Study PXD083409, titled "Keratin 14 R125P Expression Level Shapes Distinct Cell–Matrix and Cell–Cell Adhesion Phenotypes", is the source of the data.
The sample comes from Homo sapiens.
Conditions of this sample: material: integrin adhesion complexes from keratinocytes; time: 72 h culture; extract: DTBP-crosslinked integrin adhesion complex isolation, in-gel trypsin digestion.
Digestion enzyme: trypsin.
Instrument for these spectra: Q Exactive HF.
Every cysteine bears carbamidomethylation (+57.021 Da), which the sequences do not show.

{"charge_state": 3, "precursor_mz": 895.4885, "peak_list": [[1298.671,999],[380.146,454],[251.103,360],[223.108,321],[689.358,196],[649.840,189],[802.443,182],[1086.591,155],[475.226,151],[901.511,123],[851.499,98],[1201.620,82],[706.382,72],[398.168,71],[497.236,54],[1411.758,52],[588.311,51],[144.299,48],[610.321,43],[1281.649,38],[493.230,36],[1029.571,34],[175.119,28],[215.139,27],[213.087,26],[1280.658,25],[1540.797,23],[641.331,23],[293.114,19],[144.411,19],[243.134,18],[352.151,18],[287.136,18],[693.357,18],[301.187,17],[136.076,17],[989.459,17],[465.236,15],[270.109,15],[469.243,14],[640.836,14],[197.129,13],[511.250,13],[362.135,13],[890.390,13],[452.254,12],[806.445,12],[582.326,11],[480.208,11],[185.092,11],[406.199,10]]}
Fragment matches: none
Best hit: no reliable match
Measured neutral mass: 2683.444 Da